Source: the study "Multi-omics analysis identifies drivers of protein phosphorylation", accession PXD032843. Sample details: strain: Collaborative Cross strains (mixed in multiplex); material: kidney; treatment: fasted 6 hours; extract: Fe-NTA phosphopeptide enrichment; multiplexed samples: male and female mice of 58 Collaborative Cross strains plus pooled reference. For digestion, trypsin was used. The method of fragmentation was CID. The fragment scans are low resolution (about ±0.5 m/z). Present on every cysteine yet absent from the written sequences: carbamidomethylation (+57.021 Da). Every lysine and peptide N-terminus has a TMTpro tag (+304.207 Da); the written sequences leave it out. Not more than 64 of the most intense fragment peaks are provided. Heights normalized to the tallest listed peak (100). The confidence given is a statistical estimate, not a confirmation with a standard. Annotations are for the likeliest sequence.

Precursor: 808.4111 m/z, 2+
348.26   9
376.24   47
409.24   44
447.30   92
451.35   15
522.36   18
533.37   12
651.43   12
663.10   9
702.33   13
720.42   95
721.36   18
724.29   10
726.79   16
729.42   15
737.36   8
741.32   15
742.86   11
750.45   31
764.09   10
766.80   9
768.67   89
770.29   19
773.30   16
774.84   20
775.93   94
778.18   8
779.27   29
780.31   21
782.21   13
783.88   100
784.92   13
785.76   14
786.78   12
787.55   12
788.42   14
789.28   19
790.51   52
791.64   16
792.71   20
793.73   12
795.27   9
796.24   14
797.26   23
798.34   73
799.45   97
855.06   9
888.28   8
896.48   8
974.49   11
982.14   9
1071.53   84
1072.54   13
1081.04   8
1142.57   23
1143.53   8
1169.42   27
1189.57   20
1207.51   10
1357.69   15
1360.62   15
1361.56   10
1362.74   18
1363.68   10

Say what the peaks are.
a1 = 348.26, b1 = 376.24, y3 = 409.24, b2 = 447.30, y4 = 522.36, y6 = 720.42, y6+i = 721.36, b6 = 729.42, b7-H3PO4 = 798.34, precursor-H2O²⁺ = 799.45, b7 = 896.48, y10-H3PO4 = 974.49, y11-H3PO4 = 1071.53, y10 = 1072.54, y12-H3PO4 = 1142.57, y12-H3PO4+i = 1143.53, y11 = 1169.42, b10-H2O = 1189.57, b10 = 1207.51

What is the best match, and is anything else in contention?
- AAPGGAS(+79.97)PTIFSR [99%]